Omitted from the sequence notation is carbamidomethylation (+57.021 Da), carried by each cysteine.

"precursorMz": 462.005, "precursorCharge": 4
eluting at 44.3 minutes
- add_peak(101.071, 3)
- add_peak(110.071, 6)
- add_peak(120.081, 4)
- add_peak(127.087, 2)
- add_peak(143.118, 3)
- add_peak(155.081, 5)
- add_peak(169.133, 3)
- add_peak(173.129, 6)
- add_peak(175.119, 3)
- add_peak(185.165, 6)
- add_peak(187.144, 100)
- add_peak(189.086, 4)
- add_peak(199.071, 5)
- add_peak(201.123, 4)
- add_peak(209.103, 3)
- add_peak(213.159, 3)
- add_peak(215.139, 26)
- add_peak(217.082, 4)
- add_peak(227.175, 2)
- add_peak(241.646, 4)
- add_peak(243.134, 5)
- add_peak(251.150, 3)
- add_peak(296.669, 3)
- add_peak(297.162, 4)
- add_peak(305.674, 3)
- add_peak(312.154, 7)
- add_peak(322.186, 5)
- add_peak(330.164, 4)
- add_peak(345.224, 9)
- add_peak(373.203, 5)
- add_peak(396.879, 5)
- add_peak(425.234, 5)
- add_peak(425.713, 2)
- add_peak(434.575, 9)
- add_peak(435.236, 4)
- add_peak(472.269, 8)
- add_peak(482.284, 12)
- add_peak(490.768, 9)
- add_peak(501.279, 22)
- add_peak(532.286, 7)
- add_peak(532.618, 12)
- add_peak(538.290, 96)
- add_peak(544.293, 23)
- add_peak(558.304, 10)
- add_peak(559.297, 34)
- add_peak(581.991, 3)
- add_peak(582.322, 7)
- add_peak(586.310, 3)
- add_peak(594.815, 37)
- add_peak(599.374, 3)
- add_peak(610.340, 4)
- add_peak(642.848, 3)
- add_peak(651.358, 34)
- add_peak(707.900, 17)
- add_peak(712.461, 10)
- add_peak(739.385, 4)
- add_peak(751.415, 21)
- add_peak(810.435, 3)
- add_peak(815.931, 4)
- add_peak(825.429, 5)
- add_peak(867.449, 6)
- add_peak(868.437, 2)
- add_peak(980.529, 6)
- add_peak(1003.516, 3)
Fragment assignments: imm Q (101.071), imm H (110.071), int SL-28 (173.129), y1 (175.119), a2 (187.144), int ES-28 (189.086), int ES-18 (199.071), int SL (201.123), int AH (209.103), b2 (215.139), int ES (217.082), int LL (227.175), y4^2+ (241.646), int LE (243.134), int HL (251.150), y5-17^2+ (297.162), y5^2+ (305.674), int LES-18 (312.154), int LAH (322.186), int LES (330.164), y3 (345.224), y9^3+ (373.203), y10^3+ (396.879), y7-17^2+ (425.713), y11^3+ (434.575), y12^3+ (472.269), y4 (482.284), y8^2+ (490.768), y13^3+ (501.279), b5 (544.293), y9^2+ (559.297), y15^3+ (581.991), y15^3+ M+1 (582.322), y10^2+ (594.815), y5 (610.340), y11-17^2+ (642.848), y11^2+ (651.358), y12^2+ (707.900), y6 (739.385), y13^2+ (751.415), y14^2+ (815.931), y7 (867.449), y8 (980.529)
What it could be:
1. TLESLLAHLQEQHGLR - firm
Formula: C80H133N25O25 | Calculated monoisotopic mass: 1843.9904 Da | Explained intensity: 71% | Bonds covered: 14 of 15

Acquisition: The fragments were produced by HCD. Sample: chemically synthesised peptides.